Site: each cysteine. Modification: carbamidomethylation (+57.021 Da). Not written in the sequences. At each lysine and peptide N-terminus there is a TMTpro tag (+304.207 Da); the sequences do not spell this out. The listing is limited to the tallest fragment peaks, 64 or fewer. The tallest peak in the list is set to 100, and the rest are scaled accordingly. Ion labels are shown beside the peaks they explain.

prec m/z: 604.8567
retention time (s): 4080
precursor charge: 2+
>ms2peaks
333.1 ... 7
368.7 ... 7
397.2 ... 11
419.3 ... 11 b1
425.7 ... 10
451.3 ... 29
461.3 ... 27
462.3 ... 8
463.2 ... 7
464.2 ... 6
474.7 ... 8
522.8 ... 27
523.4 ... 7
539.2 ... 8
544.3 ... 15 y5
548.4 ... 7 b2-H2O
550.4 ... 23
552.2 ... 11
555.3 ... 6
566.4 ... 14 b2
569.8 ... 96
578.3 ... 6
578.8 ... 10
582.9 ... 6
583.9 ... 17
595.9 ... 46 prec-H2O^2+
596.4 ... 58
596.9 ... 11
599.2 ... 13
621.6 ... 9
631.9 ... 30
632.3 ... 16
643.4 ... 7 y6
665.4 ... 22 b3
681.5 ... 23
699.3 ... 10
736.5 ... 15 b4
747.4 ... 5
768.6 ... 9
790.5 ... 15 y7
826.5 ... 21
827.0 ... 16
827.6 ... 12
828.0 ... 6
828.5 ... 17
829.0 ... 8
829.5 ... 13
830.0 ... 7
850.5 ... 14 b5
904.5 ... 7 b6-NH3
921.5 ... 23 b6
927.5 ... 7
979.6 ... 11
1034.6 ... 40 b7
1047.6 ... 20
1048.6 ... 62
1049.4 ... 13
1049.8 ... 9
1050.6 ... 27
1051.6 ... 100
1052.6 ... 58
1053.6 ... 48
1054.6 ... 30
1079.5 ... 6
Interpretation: NFVANALR (confidence 0.99)
Modified residues: only the fixed ones | Calculated mass: 1207.6998 Da | Precursor mass error: -0.8 ppm | From protein: Na(+)/H(+) antiporter NhaA (nhaA, A0A291QD21) | Location: 25-32 | Organism: Streptomyces formicae

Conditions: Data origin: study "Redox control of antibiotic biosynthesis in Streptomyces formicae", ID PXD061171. The biological source of the sample is Streptomyces formicae. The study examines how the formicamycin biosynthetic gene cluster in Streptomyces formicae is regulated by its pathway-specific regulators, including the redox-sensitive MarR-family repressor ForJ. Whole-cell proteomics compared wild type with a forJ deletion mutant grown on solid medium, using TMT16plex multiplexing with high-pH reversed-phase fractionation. Sample details: material: whole-cell biomass; medium: SFM agar; time: 5 days growth. Cleavage enzyme: trypsin. Which instrument and fragmentation? Orbitrap Eclipse and CID. Fragment m/z values are accurate only to about 0.5.